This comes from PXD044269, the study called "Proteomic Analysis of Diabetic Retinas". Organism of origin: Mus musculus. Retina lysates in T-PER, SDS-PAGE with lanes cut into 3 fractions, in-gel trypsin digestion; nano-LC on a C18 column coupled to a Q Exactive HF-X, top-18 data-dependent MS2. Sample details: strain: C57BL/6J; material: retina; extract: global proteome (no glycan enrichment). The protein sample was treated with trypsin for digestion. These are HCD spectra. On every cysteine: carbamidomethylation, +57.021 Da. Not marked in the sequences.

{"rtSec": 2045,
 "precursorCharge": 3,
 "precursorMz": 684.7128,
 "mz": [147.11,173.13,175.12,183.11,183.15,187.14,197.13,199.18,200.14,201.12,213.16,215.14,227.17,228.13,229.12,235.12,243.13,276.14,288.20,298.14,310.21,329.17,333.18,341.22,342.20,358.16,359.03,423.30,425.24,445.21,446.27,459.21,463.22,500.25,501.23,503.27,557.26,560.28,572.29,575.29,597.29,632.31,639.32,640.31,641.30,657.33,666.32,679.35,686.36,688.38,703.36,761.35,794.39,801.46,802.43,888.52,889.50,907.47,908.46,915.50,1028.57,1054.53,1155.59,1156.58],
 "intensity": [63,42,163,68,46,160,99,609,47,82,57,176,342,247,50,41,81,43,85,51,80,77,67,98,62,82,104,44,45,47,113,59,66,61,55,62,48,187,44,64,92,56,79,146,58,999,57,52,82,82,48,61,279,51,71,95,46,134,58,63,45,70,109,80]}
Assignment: IILTLEDVTFLHPPGGSSR (90%)
Modified residues: none
Formula: C93H150N24O28
Precursor mass error: +5.6 ppm
Bonds covered: 9 of 18
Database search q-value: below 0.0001
Protein match: Retinal guanylyl cyclase 1 (Gucy2e, P52785)
Residues: 506-524
Organism: Mus musculus
Measured neutral mass: 2051.117 Da
Stretches of unproven order: L3-V8, G15-S18
Marked peaks:
mz,ion
175.12,y(1) +R
463.22,y(5)
560.28,y(6) +P
657.33,y(7) +P
329.17,y(7)^2+
794.39,y(8) +H
907.47,y(9) +L
1054.53,y(10) +F
1155.59,y(11) +T
227.17,b(2) +II
445.21,y(5)-18
639.32,y(7)-18
640.31,y(7)-17
423.30,b(4)-18
199.18,a(2)
173.13,internal-VT-28
183.11,internal-VT-18
187.14,internal-LT-28
197.13,internal-LT-18
201.12,internal-VT
215.14,internal-LT
235.12,internal-HP
243.13,internal-LE
358.16,internal-LED
459.21,internal-TLED